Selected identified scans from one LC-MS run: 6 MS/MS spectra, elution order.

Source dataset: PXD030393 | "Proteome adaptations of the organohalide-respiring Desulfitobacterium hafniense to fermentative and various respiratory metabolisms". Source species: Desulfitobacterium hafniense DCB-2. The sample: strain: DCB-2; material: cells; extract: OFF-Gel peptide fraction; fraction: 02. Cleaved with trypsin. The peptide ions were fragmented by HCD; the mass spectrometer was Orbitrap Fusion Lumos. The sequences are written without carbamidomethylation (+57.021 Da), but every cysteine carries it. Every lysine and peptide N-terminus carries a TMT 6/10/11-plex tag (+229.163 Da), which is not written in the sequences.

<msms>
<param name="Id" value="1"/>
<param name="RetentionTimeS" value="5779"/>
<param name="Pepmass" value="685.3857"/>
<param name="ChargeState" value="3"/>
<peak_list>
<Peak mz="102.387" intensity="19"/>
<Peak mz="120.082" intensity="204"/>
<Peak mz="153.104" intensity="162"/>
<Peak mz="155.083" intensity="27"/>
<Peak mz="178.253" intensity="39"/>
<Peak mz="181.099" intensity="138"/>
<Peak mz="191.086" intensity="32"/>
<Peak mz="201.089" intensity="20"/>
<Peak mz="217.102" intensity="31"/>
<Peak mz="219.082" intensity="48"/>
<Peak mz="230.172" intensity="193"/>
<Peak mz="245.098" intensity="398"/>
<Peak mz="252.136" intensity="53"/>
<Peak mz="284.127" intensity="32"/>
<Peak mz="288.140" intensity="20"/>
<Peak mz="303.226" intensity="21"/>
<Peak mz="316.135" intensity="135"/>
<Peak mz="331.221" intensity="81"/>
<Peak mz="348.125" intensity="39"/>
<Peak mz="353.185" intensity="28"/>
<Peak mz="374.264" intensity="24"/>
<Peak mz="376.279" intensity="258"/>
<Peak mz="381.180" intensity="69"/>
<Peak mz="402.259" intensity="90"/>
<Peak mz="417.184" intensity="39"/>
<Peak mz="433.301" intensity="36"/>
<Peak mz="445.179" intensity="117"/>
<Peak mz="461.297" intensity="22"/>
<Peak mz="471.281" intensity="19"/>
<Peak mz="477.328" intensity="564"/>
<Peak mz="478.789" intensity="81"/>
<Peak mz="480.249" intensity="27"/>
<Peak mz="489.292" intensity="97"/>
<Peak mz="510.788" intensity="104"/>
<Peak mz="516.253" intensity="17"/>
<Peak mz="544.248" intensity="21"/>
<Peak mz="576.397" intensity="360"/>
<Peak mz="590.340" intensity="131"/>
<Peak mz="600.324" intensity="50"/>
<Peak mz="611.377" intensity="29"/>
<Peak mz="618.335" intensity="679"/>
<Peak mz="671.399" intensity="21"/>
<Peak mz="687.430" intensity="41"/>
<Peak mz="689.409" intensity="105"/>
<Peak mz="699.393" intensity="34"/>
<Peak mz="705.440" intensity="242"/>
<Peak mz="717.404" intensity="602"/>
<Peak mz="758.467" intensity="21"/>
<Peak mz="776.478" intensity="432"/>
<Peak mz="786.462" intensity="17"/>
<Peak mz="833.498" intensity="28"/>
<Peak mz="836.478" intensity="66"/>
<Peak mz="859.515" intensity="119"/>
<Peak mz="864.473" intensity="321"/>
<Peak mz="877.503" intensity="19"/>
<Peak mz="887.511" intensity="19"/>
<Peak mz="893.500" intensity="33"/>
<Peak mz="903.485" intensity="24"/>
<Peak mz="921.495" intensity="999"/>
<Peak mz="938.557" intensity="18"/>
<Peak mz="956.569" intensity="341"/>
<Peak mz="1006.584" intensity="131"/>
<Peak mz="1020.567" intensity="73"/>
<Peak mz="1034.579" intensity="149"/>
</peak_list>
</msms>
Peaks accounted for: 120.082 = immonium F; 191.086 = internal M(+15.99)A-CO; 201.089 = internal AE; 217.102 = internal PM(+15.99)-CO; 219.082 = internal M(+15.99)A; 230.172 = cleaved tag; 245.098 = internal PM(+15.99); 303.226 = a1; 316.135 = internal PM(+15.99)A; 331.221 = b1; 348.125 = internal M(+15.99)AE; 374.264 = a2; 376.279 = y1; 402.259 = b2; 445.179 = internal PM(+15.99)AE; 461.297 = a3; 471.281 = b3-H2O; 477.328 = y2; 478.789 = y7-CH4SO^2+; 489.292 = b3; 510.788 = y7^2+; 544.248 = internal PM(+15.99)AEV; 576.397 = y3; 590.340 = a4; 600.324 = b4-H2O; 618.335 = b4; 687.430 = y4-H2O; 689.409 = a5; 699.393 = b5-H2O; 705.440 = y4; 717.404 = b5; 758.467 = y5-H2O; 776.478 = y5; 836.478 = a6; 859.515 = y6-CH4SO; 864.473 = b6; 893.500 = a7; 903.485 = b7-H2O; 921.495 = b7; 956.569 = y7-CH4SO; 1006.584 = a8; 1020.567 = y7; 1034.579 = b8
Hits: {"TASEVFGIPM(+15.99)AEVTK": "99%"}
Molecular formula: C86[13C]8H154N18[15N]2O28S
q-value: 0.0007

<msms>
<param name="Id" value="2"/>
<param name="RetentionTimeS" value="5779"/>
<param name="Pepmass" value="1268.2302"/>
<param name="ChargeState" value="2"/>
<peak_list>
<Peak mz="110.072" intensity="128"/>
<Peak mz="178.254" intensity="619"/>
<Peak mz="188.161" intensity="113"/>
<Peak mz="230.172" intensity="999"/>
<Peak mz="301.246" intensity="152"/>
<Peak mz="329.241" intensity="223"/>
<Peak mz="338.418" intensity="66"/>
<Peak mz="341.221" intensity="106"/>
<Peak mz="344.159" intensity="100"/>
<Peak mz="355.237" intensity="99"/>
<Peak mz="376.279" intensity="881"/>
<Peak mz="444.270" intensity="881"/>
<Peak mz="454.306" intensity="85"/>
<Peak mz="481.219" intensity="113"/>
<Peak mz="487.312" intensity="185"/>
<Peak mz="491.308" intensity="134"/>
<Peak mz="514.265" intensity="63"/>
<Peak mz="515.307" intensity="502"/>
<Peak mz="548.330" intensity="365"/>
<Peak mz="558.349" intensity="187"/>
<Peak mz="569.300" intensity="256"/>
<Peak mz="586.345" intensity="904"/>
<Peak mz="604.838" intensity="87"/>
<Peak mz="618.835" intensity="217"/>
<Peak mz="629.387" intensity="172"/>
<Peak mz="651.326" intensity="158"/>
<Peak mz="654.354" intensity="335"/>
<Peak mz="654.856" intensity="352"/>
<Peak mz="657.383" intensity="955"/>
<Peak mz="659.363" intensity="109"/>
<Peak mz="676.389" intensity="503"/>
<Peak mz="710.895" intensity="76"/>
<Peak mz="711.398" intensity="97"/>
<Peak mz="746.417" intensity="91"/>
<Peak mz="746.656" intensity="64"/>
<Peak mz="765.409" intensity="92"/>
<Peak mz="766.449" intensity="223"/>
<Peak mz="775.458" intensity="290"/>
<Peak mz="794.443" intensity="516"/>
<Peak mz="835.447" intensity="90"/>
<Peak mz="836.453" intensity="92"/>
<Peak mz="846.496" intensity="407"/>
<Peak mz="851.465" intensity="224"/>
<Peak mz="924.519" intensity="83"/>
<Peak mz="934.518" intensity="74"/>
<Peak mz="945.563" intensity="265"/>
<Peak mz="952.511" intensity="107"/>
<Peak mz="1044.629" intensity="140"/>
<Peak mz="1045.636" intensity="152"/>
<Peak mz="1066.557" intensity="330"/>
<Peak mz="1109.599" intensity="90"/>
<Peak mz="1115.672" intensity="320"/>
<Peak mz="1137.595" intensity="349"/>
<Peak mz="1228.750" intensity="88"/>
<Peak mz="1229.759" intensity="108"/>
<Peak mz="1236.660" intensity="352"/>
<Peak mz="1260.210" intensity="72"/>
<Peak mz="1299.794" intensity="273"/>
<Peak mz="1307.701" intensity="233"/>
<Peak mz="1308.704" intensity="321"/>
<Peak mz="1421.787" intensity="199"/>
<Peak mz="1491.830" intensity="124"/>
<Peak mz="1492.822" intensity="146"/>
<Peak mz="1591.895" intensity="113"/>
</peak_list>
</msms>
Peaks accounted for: 110.072 = immonium H; 230.172 = cleaved tag; 301.246 = a1; 329.241 = b1; 341.221 = internal AVVA; 344.159 = internal GTNA; 355.237 = internal AVAI; 376.279 = y1; 444.270 = b2; 487.312 = a3; 491.308 = y2; 515.307 = b3; 548.330 = y3; 558.349 = a4; 586.345 = b4; 618.835 = b11^2+; 629.387 = a5; 654.354 = b12^2+; 654.856 = b12^2+ isotope; 657.383 = b5; 659.363 = y4-NH3; 676.389 = y4; 710.895 = b13^2+; 711.398 = b13^2+ isotope; 746.417 = b14^2+; 766.449 = a6; 775.458 = y5; 794.443 = b6; 846.496 = y6; 851.465 = b7; 924.519 = a8; 945.563 = y7; 952.511 = b8; 1044.629 = y8; 1045.636 = y8 isotope; 1066.557 = b9; 1109.599 = a10; 1115.672 = y9; 1137.595 = b10; 1228.750 = y10; 1229.759 = y10 isotope; 1236.660 = b11; 1299.794 = y11; 1307.701 = b12; 1308.704 = b12 isotope; 1491.830 = b14; 1492.822 = b14 isotope
Hits: {"VDAAAHGTNAVAIAVVAVQGDK": "99%"}
Molecular formula: C105[13C]8H189N29[15N]2O34
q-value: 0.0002

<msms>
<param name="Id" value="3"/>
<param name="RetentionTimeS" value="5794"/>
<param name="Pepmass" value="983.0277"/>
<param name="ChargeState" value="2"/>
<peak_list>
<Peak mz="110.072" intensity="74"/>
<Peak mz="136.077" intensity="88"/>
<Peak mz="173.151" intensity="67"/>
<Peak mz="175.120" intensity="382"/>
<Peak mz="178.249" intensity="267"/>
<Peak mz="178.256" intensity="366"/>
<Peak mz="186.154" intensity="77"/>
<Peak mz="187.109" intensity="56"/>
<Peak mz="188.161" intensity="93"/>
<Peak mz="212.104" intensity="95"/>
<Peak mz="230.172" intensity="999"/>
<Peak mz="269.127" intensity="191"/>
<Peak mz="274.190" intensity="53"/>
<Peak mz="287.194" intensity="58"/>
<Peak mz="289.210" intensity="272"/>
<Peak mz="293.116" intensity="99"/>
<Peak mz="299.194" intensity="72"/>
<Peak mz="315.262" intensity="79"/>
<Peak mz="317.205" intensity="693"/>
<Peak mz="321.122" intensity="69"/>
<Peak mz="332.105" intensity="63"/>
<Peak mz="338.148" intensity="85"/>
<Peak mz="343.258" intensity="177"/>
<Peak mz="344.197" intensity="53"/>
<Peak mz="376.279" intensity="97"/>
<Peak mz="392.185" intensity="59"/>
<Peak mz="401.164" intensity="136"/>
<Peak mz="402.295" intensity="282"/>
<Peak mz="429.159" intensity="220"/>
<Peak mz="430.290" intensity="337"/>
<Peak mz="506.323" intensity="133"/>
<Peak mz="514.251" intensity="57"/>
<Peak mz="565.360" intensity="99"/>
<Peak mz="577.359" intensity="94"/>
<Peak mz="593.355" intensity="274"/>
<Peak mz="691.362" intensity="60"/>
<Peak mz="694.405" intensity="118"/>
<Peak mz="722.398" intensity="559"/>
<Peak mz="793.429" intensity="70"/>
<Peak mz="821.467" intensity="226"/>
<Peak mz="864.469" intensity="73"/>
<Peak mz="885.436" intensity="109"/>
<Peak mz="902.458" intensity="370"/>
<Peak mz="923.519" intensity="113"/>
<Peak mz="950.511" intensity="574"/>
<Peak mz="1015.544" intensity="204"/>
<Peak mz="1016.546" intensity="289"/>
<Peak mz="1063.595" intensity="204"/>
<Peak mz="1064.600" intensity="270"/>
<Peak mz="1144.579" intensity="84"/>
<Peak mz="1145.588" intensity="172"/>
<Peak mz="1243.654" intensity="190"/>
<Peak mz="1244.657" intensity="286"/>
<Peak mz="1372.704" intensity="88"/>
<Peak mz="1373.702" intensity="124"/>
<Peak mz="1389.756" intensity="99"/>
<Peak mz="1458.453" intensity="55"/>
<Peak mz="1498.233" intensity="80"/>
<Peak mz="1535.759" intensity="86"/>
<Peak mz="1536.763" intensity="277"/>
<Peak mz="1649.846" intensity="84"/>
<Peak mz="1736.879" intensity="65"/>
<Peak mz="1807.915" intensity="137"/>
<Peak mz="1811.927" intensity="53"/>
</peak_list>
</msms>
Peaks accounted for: 136.077 = immonium Y; 175.120 = y1; 187.109 = internal SV; 212.104 = internal PN; 230.172 = cleaved tag; 269.127 = internal PNG; 274.190 = y2; 289.210 = a1; 293.116 = internal YE; 317.205 = b1; 332.105 = internal NGC; 344.197 = y3-NH3; 392.185 = internal YEV; 402.295 = a2; 429.159 = internal PNGC; 430.290 = b2; 565.360 = a3; 593.355 = b3; 691.362 = y6; 694.405 = a4; 722.398 = b4; 821.467 = b5; 885.436 = y8-NH3; 902.458 = y8; 950.511 = b6; 1015.544 = y9; 1063.595 = b7; 1064.600 = b7 isotope; 1144.579 = y10; 1243.654 = y11; 1244.657 = y11 isotope; 1372.704 = y12; 1373.702 = y12 isotope; 1535.759 = y13
Hits: {"SIYEVELPNGCISVR": "99%"}
Molecular formula: C83[13C]4H142N21[15N]O27S
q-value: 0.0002

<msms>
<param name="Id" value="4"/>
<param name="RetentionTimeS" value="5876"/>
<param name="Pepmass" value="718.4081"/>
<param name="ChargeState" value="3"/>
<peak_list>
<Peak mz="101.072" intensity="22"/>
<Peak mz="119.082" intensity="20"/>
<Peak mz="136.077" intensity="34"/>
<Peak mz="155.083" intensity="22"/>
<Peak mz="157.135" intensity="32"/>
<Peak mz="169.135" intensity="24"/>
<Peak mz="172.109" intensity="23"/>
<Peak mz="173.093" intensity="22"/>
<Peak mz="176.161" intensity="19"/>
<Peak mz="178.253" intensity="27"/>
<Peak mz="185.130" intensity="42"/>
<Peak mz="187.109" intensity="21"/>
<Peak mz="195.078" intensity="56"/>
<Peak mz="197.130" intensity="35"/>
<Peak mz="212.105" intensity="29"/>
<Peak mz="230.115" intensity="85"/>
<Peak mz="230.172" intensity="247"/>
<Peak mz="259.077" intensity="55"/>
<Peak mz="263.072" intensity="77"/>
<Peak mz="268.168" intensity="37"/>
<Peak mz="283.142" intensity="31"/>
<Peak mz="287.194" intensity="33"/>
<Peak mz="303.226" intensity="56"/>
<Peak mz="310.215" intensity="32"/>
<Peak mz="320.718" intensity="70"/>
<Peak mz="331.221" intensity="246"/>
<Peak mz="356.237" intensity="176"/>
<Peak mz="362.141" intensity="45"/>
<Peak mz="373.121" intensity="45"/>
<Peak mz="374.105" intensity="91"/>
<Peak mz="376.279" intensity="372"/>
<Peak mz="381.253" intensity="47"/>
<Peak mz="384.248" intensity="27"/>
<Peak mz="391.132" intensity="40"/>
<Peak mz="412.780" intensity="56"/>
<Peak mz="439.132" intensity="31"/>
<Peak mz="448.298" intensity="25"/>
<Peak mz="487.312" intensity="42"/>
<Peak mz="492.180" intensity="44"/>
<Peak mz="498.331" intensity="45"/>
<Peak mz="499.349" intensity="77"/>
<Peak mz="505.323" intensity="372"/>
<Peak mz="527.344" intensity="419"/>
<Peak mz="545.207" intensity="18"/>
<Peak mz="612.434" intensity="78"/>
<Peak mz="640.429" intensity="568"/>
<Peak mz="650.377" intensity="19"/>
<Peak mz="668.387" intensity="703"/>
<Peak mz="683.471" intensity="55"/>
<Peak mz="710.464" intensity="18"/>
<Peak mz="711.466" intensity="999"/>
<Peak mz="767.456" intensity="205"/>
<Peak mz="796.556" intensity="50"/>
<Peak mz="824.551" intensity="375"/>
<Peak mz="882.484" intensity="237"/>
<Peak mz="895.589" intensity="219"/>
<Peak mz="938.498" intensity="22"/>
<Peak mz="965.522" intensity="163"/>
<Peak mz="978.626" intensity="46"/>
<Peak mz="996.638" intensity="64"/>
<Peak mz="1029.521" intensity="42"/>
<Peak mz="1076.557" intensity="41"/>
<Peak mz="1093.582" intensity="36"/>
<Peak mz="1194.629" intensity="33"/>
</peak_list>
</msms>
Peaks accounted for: 101.072 = immonium Q; 136.077 = immonium Y; 155.083 = internal AT-H2O; 157.135 = internal IA-CO; 169.135 = internal PV-CO; 173.093 = internal AT; 185.130 = internal IA; 197.130 = internal PV; 212.105 = internal TQ-H2O; 230.115 = internal TQ; 230.172 = cleaved tag; 263.072 = internal M(+15.99)D; 303.226 = a1; 310.215 = internal PVI; 331.221 = b1; 362.141 = internal M(+15.99)DV; 376.279 = y1; 381.253 = internal PVIA; 391.132 = internal QM(+15.99)D; 487.312 = y2-H2O; 492.180 = internal TQM(+15.99)D; 499.349 = a3; 505.323 = y2; 527.344 = b3; 612.434 = a4; 640.429 = b4; 650.377 = y3-H2O; 668.387 = y3; 683.471 = a5; 711.466 = b5; 767.456 = y4; 796.556 = a6; 824.551 = b6; 882.484 = y5; 895.589 = b7; 965.522 = y6-CH4SO; 978.626 = b8-H2O; 996.638 = b8; 1029.521 = y6; 1093.582 = y7-CH4SO; 1194.629 = y8-CH4SO
Hits: {"TPVIALATQM(+15.99)DVYEK": "99%"}
Molecular formula: C91[13C]8H163N19[15N]2O29S
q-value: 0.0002

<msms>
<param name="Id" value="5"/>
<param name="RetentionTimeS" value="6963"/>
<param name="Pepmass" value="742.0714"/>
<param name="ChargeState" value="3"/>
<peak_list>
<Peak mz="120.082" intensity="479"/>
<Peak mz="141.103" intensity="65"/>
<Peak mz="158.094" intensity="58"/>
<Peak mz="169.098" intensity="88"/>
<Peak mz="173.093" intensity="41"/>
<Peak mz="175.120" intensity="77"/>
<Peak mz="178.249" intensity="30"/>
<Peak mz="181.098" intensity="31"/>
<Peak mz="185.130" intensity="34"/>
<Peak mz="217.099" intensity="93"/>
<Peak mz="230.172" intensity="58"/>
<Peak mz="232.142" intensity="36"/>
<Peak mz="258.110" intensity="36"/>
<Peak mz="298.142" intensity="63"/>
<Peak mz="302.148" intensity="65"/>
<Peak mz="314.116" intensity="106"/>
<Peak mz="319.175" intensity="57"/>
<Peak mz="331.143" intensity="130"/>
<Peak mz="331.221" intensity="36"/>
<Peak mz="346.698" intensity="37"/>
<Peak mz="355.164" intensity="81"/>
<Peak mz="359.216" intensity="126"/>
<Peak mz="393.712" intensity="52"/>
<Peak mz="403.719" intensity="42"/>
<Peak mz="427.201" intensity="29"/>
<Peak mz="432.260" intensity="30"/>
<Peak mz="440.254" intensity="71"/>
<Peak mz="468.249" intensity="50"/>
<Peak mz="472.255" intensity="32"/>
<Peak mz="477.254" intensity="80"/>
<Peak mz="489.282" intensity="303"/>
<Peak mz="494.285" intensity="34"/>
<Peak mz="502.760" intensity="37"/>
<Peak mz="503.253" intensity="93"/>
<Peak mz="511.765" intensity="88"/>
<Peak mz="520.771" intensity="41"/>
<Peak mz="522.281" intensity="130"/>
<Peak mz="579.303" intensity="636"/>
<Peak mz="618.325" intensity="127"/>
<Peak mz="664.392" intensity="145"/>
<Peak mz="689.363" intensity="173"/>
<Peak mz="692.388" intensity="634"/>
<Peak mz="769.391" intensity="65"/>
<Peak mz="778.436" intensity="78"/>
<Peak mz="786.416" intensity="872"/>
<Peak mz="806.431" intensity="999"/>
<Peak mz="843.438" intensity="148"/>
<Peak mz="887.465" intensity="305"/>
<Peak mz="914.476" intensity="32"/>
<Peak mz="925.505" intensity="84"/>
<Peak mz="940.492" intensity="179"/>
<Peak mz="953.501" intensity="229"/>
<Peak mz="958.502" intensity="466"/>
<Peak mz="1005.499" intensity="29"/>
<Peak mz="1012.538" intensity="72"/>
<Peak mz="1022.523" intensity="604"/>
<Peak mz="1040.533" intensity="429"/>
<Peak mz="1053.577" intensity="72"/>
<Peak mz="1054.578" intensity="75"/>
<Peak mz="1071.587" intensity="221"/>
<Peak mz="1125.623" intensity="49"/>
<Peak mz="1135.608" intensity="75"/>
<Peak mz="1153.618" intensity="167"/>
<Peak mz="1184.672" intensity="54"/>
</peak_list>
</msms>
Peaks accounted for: 120.082 = immonium F; 141.103 = internal PA-CO; 158.094 = y1-NH3; 169.098 = internal PA; 173.093 = internal AT; 175.120 = y1; 185.130 = internal LA; 230.172 = cleaved tag; 232.142 = y2; 258.110 = internal AEG; 298.142 = internal PAE; 302.148 = y3-NH3; 319.175 = y3; 331.221 = a1; 355.164 = internal PAEG; 359.216 = b1; 393.712 = y8^2+; 432.260 = y4; 468.249 = internal PAEGL; 472.255 = y5-NH3; 489.282 = y5; 494.285 = a2; 522.281 = b2; 579.303 = b3; 618.325 = y6; 664.392 = a4; 689.363 = y7; 692.388 = b4; 769.391 = y8-NH3; 778.436 = a5; 786.416 = y8; 806.431 = b5; 887.465 = y9; 925.505 = a6; 940.492 = y10-H2O; 953.501 = b6; 958.502 = y10; 1012.538 = a7; 1022.523 = b7-H2O; 1040.533 = b7; 1053.577 = y11-H2O; 1054.578 = y11-H2O isotope; 1071.587 = y11; 1125.623 = a8; 1135.608 = b8-H2O; 1153.618 = b8; 1184.672 = y12
Hits: {"EYGLNFSLLATPAEGLSGR": "99%"}
Molecular formula: C97[13C]4H159N24[15N]O31
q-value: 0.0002

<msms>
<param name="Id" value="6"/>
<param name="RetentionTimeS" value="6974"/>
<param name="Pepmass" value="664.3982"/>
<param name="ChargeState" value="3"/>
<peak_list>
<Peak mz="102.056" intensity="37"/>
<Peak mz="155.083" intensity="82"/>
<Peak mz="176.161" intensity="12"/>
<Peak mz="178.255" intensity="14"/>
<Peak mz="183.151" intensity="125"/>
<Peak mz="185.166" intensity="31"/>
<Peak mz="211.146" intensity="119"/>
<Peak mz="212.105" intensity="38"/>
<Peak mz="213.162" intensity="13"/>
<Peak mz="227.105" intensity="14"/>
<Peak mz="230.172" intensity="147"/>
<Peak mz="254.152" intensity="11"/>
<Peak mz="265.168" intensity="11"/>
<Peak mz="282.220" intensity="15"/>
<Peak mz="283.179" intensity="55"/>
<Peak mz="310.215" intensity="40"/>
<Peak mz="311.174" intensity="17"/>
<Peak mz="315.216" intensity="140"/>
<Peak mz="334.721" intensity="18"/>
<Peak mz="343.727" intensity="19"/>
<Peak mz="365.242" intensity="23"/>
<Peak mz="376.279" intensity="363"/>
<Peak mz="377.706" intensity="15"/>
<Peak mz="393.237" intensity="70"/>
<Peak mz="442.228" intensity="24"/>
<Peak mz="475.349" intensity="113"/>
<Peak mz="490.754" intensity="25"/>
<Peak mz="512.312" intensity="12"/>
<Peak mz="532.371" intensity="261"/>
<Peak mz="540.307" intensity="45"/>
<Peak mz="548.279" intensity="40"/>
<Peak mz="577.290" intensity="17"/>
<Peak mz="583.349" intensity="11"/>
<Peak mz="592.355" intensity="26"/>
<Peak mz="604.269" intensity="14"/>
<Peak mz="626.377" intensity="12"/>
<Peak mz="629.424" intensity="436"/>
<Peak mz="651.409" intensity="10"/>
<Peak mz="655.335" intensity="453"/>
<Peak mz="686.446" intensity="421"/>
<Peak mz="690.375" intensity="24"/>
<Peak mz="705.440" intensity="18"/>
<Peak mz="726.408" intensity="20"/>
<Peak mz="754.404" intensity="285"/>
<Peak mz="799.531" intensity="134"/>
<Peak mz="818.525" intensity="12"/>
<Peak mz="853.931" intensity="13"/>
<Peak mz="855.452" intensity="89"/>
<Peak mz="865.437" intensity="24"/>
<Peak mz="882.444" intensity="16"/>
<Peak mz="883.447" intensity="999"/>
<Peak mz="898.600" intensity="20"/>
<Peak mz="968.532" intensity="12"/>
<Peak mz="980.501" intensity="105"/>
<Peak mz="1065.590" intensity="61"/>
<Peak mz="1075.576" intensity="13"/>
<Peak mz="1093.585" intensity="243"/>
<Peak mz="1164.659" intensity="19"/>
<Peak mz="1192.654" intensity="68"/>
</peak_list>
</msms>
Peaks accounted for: 102.056 = immonium E; 155.083 = internal GP; 183.151 = internal PL-CO; 185.166 = internal LV-CO; 211.146 = internal PL; 212.105 = internal GPG; 213.162 = internal LV; 227.105 = internal EP; 230.172 = cleaved tag; 254.152 = internal PGV; 310.215 = internal PLV; 311.174 = internal GPGV; 315.216 = y4^2+; 343.727 = y5^2+; 365.242 = a1; 376.279 = y1; 393.237 = b1; 475.349 = y2; 512.312 = a2; 532.371 = y3; 540.307 = b2; 629.424 = y4; 655.335 = b3; 686.446 = y5; 726.408 = a4; 754.404 = b4; 799.531 = y6; 855.452 = a5; 865.437 = b5-H2O; 883.447 = b5; 898.600 = y7; 980.501 = b6; 1065.590 = a7; 1075.576 = b7-H2O; 1093.585 = b7; 1164.659 = a8; 1192.654 = b8
Hits: {"YFDVEPLVIGPGVK": "99%"}
Molecular formula: C90[13C]8H153N17[15N]2O24
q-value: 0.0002